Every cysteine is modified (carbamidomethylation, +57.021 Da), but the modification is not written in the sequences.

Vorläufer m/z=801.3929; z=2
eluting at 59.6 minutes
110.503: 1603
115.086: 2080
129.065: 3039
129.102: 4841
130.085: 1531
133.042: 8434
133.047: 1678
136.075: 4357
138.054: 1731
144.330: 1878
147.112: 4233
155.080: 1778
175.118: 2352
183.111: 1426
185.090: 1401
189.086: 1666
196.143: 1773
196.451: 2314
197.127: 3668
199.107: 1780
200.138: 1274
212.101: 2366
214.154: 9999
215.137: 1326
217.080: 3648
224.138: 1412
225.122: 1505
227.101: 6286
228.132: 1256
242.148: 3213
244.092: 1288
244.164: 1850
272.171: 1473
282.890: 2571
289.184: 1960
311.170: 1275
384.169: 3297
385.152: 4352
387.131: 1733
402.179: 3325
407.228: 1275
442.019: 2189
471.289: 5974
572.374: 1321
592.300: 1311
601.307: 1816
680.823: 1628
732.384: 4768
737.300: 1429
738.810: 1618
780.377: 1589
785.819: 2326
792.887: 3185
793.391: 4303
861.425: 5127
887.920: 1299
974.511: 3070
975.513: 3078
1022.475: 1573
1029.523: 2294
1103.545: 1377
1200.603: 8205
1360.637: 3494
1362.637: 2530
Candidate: QICPEIESSSPGGIK
Probability correct: 99%
Mods: only the fixed ones; Error: -3.4 ppm; Bonds covered: 8 of 14; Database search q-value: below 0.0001; Protein match: Medium-chain acyl-CoA ligase ACSF2, mitochondrial (ACSF2, A0A671YHJ5); Taxon: Sparus aurata
Assignments: 129.102 is y1-H2O, 130.085 is y1-NH3, 133.042 is imm C(cam), 147.112 is y1, 155.080 is int. PG, 185.090 is int. SP, 189.086 is int. ES-CO, 199.107 is int. PE-CO, 212.101 is int. PGG, 214.154 is a2, 217.080 is int. ES, 224.138 is b2-H2O, 225.122 is b2-NH3, 227.101 is int. PE, 228.132 is int. GGI, 242.148 is b2, 384.169 is b3-H2O, 385.152 is b3-NH3, 387.131 is int. CPE, 402.179 is b3, 471.289 is y5, 680.823 is y13++, 732.384 is y8, 861.425 is y9, 974.511 is y10, 975.513 is y10 isotope, 1103.545 is y11, 1200.603 is y12, 1360.637 is y13

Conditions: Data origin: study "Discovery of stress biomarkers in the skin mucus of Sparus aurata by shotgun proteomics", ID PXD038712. The sample comes from Sparus aurata. Experimental condition: material: skin mucus; treatment: hypoxia. The proteins had been digested by trypsin. Note that the instrument was Q Exactive.